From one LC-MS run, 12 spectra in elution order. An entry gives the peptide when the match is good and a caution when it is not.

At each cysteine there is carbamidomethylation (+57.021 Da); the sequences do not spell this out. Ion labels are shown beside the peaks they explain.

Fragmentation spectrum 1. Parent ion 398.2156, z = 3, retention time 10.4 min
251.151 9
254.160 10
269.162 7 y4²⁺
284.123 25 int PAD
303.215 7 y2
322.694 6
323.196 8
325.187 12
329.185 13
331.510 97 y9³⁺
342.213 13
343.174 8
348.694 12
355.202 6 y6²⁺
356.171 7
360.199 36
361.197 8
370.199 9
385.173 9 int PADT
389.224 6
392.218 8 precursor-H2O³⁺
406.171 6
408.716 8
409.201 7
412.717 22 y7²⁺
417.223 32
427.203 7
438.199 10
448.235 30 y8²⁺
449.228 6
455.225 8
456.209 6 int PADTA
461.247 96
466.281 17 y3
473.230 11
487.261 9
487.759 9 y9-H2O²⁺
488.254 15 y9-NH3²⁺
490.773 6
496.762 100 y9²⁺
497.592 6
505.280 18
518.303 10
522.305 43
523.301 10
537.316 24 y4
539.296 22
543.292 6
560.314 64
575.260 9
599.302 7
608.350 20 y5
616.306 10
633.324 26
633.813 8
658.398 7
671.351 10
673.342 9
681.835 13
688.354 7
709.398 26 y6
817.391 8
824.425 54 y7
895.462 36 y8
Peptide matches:
* TVPADTAAYKR 0.99
Protein: DUF3445 domain-containing protein (MXAN_7111, Q1CWJ9)
Taxon: Myxococcus xanthus

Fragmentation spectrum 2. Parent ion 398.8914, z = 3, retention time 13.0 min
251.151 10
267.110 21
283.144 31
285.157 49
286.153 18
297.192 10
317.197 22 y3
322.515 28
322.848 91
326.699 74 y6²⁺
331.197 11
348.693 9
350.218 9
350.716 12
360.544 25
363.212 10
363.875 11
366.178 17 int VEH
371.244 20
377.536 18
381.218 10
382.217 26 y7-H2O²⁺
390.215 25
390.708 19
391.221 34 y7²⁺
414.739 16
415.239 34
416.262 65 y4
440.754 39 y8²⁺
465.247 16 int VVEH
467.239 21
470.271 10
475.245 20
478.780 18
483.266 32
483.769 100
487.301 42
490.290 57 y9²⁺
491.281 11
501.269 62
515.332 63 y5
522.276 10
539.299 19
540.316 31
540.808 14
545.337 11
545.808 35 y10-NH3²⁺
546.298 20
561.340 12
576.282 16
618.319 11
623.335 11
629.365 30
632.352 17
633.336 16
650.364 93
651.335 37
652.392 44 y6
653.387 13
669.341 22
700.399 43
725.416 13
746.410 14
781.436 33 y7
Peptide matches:
* SQVVEHVVAAR 0.99
Protein: Phenolphthiocerol/phthiocerol polyketide synthase subunit E (MXAN_4001, Q1D592)
Taxon: Myxococcus xanthus

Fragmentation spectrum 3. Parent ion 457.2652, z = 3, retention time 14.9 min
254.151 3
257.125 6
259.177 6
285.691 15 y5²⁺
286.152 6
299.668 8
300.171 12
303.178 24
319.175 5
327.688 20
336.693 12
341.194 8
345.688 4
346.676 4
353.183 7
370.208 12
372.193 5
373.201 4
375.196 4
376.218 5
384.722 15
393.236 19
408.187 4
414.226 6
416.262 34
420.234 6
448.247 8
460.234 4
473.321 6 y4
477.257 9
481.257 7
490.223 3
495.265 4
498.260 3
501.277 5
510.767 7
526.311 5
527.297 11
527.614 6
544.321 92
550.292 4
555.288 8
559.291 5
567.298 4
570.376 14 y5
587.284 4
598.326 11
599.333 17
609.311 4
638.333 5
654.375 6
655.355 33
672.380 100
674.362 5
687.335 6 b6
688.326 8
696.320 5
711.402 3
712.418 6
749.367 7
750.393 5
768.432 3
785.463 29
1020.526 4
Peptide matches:
* DVQKTDLPGLKR 0.90
Protein: Arginine N-succinyltransferase (MXAN_6454, Q1CYE6)
Taxon: Myxococcus xanthus
Apparently also in the isolation window: NKPHVNIGTIGHVDHGK, charge 4, m/z 456.50; its peaks: y3 341.194, b4 477.257, y5 555.288, y7 749.367, y10 1020.526

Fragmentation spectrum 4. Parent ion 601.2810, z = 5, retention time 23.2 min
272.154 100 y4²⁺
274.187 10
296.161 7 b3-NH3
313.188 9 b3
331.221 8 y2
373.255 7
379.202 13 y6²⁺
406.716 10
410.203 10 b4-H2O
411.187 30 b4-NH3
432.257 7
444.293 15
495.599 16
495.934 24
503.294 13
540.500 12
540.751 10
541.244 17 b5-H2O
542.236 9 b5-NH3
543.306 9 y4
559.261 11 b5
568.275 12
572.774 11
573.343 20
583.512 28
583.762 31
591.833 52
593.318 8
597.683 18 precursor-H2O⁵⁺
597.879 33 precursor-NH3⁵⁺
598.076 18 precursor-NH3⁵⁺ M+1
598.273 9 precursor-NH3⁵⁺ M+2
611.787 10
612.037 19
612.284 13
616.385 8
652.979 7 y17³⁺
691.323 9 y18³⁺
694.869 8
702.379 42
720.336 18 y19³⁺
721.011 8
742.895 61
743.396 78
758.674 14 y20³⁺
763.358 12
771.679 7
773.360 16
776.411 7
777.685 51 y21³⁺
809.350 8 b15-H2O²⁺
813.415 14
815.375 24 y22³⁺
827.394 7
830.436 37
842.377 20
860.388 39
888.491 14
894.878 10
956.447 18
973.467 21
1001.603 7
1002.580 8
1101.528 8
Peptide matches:
* QALDMLGDSDDFNRGLHSTGDVDPDRR 0.90
Protein: Phosphoenolpyruvate carboxykinase [GTP] (pckG, Q1DCV2)
Taxon: Myxococcus xanthus
Apparently also in the isolation window: RVTWDDSLQEEAVVR, charge 3, m/z 601.64; its peaks: y2 274.187, y3 373.255, y4 444.293, y6 702.379, b6 773.360, y7 830.436, b7 860.388, b9 1101.528

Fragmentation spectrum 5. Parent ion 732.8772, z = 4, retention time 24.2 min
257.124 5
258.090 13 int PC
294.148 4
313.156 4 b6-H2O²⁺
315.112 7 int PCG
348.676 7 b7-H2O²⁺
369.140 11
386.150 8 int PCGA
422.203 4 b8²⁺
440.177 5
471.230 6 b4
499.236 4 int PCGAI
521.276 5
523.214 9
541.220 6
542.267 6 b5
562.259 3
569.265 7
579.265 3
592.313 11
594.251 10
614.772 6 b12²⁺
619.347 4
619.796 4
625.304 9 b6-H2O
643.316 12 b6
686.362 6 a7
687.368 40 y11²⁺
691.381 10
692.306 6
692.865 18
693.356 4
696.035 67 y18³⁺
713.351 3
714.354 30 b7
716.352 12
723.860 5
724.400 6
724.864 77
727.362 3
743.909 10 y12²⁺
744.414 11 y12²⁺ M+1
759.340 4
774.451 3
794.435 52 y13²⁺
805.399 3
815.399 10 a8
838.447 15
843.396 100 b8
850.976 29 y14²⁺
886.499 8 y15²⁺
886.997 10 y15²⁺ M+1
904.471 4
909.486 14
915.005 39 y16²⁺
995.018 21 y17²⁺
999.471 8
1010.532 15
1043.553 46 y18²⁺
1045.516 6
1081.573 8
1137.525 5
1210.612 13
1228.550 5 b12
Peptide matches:
* NRAEATAEPCGAITLPGRNEQLQLYR 0.90
Protein: Serine/threonine-protein kinase pkn2 (pkn2, P54736)
Taxon: Myxococcus xanthus

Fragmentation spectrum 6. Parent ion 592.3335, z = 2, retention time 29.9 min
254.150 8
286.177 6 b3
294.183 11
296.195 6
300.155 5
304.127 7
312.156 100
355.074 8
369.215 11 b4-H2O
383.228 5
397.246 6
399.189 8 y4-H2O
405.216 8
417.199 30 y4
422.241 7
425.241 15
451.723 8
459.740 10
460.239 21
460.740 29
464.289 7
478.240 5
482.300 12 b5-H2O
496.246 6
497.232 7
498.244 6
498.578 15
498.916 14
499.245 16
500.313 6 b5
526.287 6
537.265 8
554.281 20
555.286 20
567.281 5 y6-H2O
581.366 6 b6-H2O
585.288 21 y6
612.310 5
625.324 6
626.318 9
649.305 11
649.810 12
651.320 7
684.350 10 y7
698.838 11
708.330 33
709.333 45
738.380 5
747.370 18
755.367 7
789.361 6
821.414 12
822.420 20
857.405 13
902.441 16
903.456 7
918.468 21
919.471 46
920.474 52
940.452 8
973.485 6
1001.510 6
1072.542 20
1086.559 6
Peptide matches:
* SVVTLVPAPTEA 0.90
Protein: Peptidase, M16 (Pitrilysin) family (MXAN_3712, Q1D625)
Taxon: Myxococcus xanthus
Apparently also in the isolation window: EAVPVDLEPLGNDQFK, charge 3, m/z 590.97; its peaks: y2 294.183, b3 300.155, y3 422.241, y4 537.265, y6 708.330, y7 821.414, y8 918.468

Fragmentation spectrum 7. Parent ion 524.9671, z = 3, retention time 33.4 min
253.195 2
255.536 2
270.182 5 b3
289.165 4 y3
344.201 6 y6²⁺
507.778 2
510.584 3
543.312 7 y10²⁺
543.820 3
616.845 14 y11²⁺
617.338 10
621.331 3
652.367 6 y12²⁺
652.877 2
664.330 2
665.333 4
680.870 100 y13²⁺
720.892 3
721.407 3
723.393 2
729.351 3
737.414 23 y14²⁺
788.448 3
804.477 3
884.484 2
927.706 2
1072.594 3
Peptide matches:
* VLGAFALVDRLEGGR 0.99
Protein: Orotate phosphoribosyltransferase (pyrE, Q1D3H4)
Taxon: Myxococcus xanthus

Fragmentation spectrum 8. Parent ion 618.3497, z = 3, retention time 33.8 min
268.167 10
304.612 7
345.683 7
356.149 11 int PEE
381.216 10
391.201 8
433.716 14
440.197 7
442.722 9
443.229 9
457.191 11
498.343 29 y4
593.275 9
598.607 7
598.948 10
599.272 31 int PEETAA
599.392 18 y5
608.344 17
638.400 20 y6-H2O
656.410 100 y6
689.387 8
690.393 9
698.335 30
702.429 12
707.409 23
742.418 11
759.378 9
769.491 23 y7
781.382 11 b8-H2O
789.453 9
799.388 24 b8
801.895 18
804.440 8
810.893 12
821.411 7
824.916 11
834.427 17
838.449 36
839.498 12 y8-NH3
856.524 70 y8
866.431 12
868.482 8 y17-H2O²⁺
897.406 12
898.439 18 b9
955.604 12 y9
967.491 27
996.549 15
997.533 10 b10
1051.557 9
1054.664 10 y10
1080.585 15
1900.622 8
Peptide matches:
* VTPEETAAVVSIGTPLLR 0.90
Protein: Non-ribosomal peptide synthase (MXAN_4532, Q1D3S3)
Taxon: Myxococcus xanthus

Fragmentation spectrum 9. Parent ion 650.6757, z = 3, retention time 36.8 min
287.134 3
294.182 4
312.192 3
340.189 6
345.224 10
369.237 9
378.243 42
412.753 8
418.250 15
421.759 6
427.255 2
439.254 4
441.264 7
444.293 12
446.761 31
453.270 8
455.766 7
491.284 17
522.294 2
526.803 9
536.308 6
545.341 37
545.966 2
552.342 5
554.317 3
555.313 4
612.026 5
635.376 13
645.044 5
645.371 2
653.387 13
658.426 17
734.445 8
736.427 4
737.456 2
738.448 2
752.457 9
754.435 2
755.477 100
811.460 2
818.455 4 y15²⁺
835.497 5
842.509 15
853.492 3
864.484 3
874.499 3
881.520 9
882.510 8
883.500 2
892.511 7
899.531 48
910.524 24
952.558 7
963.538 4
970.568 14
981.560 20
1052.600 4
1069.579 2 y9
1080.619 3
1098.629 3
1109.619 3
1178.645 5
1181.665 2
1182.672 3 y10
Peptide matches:
* AGGEPDAVALAIAEHYLPR 0.60
* another sequence or form 0.40
Apparently also in the isolation window: VPLELTVTGAAGSPLTVLGR, charge 3, m/z 651.05; its peaks: y3 345.224, b4 439.254, y4 444.293, y5 545.341, b5 552.342, b6 653.387, y6 658.426, b7 752.457, y7 755.477, y8 842.509, y9 899.531, b9 910.524, y10 970.568, b10 981.560, b11 1052.600, y12 1098.629, b12 1109.619

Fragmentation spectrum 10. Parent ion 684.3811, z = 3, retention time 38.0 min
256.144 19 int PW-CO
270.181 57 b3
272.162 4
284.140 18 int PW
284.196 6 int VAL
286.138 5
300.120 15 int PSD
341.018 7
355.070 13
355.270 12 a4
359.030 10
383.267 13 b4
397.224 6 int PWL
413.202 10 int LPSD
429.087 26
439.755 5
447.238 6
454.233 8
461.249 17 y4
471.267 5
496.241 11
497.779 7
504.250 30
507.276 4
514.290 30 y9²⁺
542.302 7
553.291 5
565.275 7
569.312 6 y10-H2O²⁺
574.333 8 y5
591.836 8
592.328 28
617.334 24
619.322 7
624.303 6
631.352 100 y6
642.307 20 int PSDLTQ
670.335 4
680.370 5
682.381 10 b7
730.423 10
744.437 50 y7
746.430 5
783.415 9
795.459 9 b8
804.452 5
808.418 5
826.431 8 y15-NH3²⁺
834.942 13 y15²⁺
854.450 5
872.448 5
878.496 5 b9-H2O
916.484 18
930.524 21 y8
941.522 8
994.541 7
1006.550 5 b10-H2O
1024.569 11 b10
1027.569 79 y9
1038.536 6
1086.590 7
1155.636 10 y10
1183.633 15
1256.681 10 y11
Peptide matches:
* VVALPSDLTQPWLGLSQAR 0.99
Protein: Non-ribosomal peptide synthase MxcG (MXAN_3643, Q1D693)
Taxon: Myxococcus xanthus

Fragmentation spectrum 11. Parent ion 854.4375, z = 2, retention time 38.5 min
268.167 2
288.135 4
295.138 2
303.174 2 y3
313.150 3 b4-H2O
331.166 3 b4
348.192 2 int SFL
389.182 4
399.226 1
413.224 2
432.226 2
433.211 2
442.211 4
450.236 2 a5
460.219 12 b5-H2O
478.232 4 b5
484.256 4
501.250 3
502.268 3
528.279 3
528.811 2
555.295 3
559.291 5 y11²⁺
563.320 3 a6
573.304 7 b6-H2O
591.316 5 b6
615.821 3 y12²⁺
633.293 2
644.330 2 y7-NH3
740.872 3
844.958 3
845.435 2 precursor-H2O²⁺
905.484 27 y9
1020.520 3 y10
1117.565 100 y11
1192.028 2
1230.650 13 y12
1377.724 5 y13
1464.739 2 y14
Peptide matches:
* TAASFLPDPFSALSGAR 0.90
Protein: Non-ribosomal peptide synthase (MXAN_4595, Q1D3L0)
Taxon: Myxococcus xanthus

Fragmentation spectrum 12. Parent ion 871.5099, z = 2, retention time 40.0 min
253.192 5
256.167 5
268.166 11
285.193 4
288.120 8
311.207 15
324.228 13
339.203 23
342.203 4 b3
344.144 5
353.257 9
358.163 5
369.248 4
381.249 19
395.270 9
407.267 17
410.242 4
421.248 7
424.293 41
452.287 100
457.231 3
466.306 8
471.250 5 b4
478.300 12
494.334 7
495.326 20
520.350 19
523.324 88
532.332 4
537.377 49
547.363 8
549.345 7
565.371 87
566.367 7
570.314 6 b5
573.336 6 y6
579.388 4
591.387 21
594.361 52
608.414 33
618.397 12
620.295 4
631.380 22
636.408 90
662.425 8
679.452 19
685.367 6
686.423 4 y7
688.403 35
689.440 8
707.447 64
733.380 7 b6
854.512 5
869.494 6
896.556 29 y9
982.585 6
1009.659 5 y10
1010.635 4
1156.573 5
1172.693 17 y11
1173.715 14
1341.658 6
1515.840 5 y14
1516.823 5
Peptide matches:
* LIDEVYLPLIGANLAK 0.90
Protein: DNA repair protein (MXAN_3572, Q1D6G1)
Taxon: Myxococcus xanthus

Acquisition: Taxon: Myxococcus xanthus DK 1622. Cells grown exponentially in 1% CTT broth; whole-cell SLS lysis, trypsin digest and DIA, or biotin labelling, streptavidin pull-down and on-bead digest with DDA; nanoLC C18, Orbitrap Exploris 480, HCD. Experimental condition: strain: DK1622 background; material: cells. Protease: trypsin. The fragmentation method was HCD, and the measurements were made on Orbitrap Exploris 480.